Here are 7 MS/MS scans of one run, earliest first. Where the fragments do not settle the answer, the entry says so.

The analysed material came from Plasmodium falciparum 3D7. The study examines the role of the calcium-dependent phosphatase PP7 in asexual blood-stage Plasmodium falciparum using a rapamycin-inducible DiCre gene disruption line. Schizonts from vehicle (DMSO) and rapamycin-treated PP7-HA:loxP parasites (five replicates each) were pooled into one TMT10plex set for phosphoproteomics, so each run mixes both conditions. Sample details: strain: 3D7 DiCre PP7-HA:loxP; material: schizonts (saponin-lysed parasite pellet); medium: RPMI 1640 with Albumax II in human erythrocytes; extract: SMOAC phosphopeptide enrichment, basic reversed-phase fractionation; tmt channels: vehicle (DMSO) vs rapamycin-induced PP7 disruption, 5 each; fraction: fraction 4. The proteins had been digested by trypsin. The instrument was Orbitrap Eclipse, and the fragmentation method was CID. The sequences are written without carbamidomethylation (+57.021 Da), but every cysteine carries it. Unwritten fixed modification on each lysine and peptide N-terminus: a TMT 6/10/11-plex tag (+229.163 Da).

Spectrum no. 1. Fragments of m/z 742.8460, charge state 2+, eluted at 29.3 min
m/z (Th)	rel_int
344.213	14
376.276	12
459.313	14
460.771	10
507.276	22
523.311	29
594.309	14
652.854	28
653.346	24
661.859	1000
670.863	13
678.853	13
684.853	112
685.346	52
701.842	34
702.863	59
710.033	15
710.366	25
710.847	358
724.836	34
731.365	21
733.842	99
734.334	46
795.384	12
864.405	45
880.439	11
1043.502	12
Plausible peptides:
#1 NYSSNS[+79.9663]M[+15.9949]K: 80%
#2 NYSS[+79.9663]NSM[+15.9949]K: 10%
Positional isomers that this scan does not fully resolve.
Labelled peaks under the best match: y1 = 376.28 | y2 = 523.31 | b1 = 344.21 | b2 = 507.28 | b3 = 594.31 | b5 = 795.38 | y2-CH4SO = 459.31 | y6-H3PO4 = 880.44 | y7-H3PO4 = 1043.50 | b6-H3PO4 = 864.41 | prec-CH4SO 2+ = 710.85 | prec-H2O 2+ = 733.84 | prec-NH3 2+ = 734.33

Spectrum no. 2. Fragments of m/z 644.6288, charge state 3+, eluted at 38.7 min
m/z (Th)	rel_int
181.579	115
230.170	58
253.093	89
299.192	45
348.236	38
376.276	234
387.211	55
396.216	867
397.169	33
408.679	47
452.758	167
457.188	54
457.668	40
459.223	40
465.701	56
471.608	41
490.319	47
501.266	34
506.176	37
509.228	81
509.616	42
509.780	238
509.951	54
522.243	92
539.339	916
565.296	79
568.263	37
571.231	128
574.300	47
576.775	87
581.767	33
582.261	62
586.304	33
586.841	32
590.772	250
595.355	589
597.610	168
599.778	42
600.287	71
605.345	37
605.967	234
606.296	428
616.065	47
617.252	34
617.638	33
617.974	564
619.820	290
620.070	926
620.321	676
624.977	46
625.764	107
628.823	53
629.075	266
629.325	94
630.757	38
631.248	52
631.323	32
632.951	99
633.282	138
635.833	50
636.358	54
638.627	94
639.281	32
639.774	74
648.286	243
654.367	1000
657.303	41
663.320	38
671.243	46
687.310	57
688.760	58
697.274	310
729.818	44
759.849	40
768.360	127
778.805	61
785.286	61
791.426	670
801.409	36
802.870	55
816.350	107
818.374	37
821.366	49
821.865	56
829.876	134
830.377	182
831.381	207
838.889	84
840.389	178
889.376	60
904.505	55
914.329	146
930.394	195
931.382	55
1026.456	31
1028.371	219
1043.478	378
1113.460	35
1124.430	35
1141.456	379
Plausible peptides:
#1 S[+79.9663]CNNENIHDYK: 99%
Formula: C72[13C]8H125N20[15N]2O29PS; Calculated monoisotopic mass: 1930.8650 Da; Precursor error: -0.2 ppm; Cleavages seen: 9 of 10; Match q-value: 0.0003; Stretches of unproven order: C2-N3
Labelled peaks: y1 = 376.28 | y2 = 539.34 | y3 = 654.37 | y4 = 791.43 | y4 2+ = 396.22 | y5 = 904.51 | y5 2+ = 452.76 | y6 2+ = 509.78 | y7 2+ = 574.30 | y8 2+ = 631.32 | y10 2+ = 768.36 | b1 = 397.17 | b3 = 671.24 | b4 = 785.29 | b5 = 914.33 | b6 = 1028.37 | b7 = 1141.46 | b9 2+ = 697.27 | b10 2+ = 778.81 | y3-H2O = 636.36 | y4-H2O 2+ = 387.21 | y6-NH3 2+ = 501.27 | y7-H2O 2+ = 565.30 | y10-NH3 2+ = 759.85 | b2-H3PO4 = 459.22 | b4-H3PO4 = 687.31 | b5-H3PO4 = 816.35 | b6-H3PO4 = 930.39 | b7-H3PO4 = 1043.48 | b7-NH3 = 1124.43 | b8-H3PO4 2+ = 590.77 | b8-H2O 2+ = 630.76 | b8-NH3 2+ = 631.25 | b9-H3PO4 2+ = 648.29 | b9-NH3 2+ = 688.76 | b10-H3PO4 2+ = 729.82 | a7 = 1113.46 | prec-H2O 3+ = 638.63 | internal-HD = 253.09 | intact tag = 230.17

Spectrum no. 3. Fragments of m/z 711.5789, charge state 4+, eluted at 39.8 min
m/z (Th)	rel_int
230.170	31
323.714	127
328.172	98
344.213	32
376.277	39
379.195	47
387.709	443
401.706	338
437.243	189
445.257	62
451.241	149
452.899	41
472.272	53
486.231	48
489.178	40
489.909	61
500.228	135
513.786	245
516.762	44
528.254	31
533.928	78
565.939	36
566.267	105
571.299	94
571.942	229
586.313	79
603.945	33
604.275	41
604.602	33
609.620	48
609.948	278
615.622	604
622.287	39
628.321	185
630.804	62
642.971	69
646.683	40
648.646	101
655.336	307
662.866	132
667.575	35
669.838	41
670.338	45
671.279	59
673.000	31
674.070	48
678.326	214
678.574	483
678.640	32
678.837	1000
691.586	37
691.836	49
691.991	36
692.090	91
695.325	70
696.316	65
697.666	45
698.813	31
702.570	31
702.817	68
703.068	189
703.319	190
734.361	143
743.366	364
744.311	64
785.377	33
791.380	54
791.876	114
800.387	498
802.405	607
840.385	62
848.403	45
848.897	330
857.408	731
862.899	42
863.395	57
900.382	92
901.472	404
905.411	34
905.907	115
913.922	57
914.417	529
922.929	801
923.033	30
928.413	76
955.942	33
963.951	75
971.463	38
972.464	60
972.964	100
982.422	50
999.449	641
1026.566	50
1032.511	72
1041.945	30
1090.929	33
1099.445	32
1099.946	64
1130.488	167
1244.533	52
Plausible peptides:
#1 NQNS[+79.9663]FVMNNETNDHNENRK: 99%
Formula: C107[13C]8H182N35[15N]2O43PS; Calculated monoisotopic mass: 2842.2860 Da; Precursor error: +0.2 ppm; Cleavages seen: 16 of 18; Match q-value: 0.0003; Stretches of unproven order: N15-E16, N17-R18
Labelled peaks: y1 = 376.28 | y3 2+ = 323.71 | y5 2+ = 445.26 | y6 = 1026.57 | y6 2+ = 513.79 | y7 2+ = 571.30 | y8 2+ = 628.32 | y9 3+ = 452.90 | y10 2+ = 743.37 | y11 2+ = 800.39 | y11 3+ = 533.93 | y12 2+ = 857.41 | y12 3+ = 571.94 | y13 2+ = 922.93 | y13 3+ = 615.62 | y14 2+ = 972.46 | y14 3+ = 648.65 | y15 3+ = 697.67 | b1 = 344.21 | b2 = 472.27 | b3 = 586.31 | b5 = 900.38 | b6 = 999.45 | b7 = 1130.49 | b8 = 1244.53 | b16 2+ = 1099.45 | y9-H2O 2+ = 669.84 | y9-NH3 2+ = 670.34 | y10-H2O 2+ = 734.36 | y11-H2O 2+ = 791.38 | y11-NH3 2+ = 791.88 | y12-H2O 2+ = 848.40 | y12-NH3 2+ = 848.90 | y13-H2O 2+ = 913.92 | y13-NH3 2+ = 914.42 | y14-NH3 2+ = 963.95 | b4-H3PO4 = 655.34 | b5-H3PO4 = 802.41 | b6-H3PO4 = 901.47 | b6-NH3 = 982.42 | b7-H3PO4 = 1032.51 | b16-NH3 2+ = 1090.93 | internal-MNNE = 489.18 | intact tag = 230.17 | y14 2+ isotope = 972.96 | b16 2+ isotope = 1099.95

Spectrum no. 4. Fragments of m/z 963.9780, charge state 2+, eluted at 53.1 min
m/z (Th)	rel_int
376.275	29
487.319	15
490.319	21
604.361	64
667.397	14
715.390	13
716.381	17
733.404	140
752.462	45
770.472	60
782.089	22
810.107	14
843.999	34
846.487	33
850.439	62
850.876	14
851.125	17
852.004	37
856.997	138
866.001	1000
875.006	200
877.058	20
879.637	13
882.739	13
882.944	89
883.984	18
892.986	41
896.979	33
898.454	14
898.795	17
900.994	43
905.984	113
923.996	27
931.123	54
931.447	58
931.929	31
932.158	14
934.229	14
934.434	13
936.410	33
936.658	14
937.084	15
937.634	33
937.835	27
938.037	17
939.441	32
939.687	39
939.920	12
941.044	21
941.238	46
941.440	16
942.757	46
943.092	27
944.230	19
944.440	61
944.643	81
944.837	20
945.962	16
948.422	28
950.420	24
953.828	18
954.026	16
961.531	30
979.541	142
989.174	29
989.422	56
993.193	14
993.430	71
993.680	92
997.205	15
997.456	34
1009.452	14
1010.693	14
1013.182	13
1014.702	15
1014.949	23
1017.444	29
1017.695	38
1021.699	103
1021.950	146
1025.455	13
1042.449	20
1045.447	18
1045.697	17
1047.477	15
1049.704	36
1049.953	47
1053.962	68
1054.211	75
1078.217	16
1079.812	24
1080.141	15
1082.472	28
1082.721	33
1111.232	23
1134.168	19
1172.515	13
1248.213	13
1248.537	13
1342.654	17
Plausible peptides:
#1 TRS[+79.9663]LT[+79.9663]PNTYQK: 85%
Formula: C72[13C]8H135N19[15N]2O29P2; Calculated monoisotopic mass: 1925.9419 Da; Precursor error: -0.2 ppm; Cleavages seen: 4 of 10; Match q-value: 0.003; Stretches of unproven order: T1-R2, S3-T5, P6-T8, Y9-Q10
Labelled peaks: y1 = 376.28 | y3 = 667.40 | y6 = 979.54 | b2 = 487.32 | b5 = 948.42 | y6-H2O = 961.53 | y9-H3PO4 = 1342.65 | b5-H3PO4 = 850.44

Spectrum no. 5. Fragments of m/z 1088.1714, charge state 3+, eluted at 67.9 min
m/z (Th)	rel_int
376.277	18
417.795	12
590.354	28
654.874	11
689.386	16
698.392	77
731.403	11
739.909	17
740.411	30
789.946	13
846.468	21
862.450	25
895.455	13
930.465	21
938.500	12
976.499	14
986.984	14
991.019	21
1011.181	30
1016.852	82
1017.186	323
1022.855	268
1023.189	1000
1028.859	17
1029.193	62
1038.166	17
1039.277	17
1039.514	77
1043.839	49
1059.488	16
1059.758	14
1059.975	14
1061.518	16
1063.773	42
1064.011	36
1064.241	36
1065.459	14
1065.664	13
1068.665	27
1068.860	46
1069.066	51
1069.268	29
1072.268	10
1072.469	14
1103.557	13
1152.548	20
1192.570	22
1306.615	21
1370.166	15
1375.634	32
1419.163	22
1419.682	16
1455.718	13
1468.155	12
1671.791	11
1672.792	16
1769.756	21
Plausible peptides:
#1 VSGPYENSENS[+79.9663]NVTS[+79.9663]ESEETKK: 50%
#2 VSGPYENSENS[+79.9663]NVT[+79.9663]SESEETKK: 35%
Positional isomers that this scan does not fully resolve.
Labelled peaks under the best match: y1 = 376.28 | y3 2+ = 417.80 | y6 2+ = 590.35 | y7 2+ = 654.87 | y11 2+ = 895.46 | b6 = 862.45 | b7 = 976.50 | b9 = 1192.57 | b10 = 1306.62 | y8-H3PO4 2+ = 689.39 | y9-H3PO4 2+ = 739.91 | y11-H3PO4 2+ = 846.47 | y13-H3PO4 2+ = 986.98 | b11-H3PO4 = 1375.63 | b14-H2O = 1769.76 | y9-H3PO4 2+ isotope = 740.41

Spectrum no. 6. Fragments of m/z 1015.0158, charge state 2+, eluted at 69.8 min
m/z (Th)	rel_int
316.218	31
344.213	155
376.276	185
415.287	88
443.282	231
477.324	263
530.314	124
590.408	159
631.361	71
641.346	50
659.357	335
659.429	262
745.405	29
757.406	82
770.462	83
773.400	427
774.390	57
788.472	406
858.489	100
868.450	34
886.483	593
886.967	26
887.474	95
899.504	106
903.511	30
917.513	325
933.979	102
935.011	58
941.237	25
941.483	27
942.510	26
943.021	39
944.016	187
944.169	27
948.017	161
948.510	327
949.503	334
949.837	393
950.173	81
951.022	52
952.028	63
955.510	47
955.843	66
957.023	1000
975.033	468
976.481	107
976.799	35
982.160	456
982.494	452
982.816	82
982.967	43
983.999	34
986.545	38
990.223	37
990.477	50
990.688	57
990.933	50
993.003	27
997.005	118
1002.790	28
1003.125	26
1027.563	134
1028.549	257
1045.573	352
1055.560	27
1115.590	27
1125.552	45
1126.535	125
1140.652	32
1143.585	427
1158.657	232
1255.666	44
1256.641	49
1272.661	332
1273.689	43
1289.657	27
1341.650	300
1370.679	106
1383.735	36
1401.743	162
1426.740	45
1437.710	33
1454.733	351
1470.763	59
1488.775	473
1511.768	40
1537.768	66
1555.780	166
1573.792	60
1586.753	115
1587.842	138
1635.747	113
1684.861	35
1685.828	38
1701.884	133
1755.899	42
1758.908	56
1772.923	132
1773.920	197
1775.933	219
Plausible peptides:
#1 NVSENIQEES[+79.9663]ITK: 99%
Formula: C77[13C]8H144N19[15N]2O33P; Calculated monoisotopic mass: 2028.0182 Da; Precursor error: -0.6 ppm; Cleavages seen: 11 of 12; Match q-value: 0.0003; Stretches of unproven order: Q7-E8
Labelled peaks: y1 = 376.28 | y2 = 477.32 | y3 = 590.41 | y4 = 757.41 | y8 = 1256.64 | y9 = 1370.68 | y11 = 1586.75 | y12 = 1685.83 | b1 = 344.21 | b2 = 443.28 | b3 = 530.31 | b4 = 659.36 | b5 = 773.40 | b6 = 886.48 | b8 = 1143.59 | y4-H3PO4 = 659.43 | y5-H3PO4 = 788.47 | y6-H3PO4 = 917.51 | y7-H3PO4 = 1045.57 | y8-H3PO4 = 1158.66 | y10-H3PO4 = 1401.74 | y11-H3PO4 = 1488.78 | y12-H3PO4 = 1587.84 | b4-H2O = 641.35 | b10-H3PO4 = 1341.65 | b11-H3PO4 = 1454.73 | b12-H3PO4 = 1555.78 | b12-H2O = 1635.75 | a1 = 316.22 | a2 = 415.29 | a4 = 631.36 | a5 = 745.41 | a6 = 858.49 | a8 = 1115.59

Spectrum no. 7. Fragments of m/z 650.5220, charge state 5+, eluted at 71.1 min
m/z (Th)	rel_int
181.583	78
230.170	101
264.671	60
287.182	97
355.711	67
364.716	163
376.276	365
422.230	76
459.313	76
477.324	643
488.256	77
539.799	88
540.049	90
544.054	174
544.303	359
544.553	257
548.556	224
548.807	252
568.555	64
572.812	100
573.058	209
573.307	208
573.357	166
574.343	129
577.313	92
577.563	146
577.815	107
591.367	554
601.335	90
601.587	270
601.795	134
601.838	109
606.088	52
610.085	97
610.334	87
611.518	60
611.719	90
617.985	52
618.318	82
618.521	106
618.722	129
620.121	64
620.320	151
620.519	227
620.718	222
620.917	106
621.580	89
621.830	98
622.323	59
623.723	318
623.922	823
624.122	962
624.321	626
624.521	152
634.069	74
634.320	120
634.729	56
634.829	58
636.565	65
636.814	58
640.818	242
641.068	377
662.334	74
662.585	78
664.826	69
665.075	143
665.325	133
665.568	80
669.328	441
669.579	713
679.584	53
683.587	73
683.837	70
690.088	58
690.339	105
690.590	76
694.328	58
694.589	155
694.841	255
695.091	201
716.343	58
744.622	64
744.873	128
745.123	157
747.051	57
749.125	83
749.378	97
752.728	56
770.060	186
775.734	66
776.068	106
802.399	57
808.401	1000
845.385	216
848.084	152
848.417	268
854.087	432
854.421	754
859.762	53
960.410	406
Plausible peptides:
#1 EENNEDNIRVFKYES[+79.9663]DHNTK: 85%
#2 EENNEDNIRVFKY[+79.9663]ESDHNTK: 15%
Positional isomers that this scan does not fully resolve.
Formula: C128[13C]12H218N34[15N]3O49P; Calculated monoisotopic mass: 3247.5755 Da; Precursor error: -0.6 ppm; Cleavages seen: 10 of 19; Stretches of unproven order: E1-E2, N7-E14
Labelled peaks under the best match: y1 = 376.28 | y2 = 477.32 | y3 = 591.37 | y4 2+ = 364.72 | y5 2+ = 422.23 | b2 = 488.26 | b4 = 716.34 | b5 = 845.39 | b6 = 960.41 | b14 3+ = 747.05 | y2-H2O = 459.31 | y3-H2O = 573.36 | y3-NH3 = 574.34 | y3-H2O 2+ = 287.18 | y4-H2O 2+ = 355.71 | intact tag = 230.17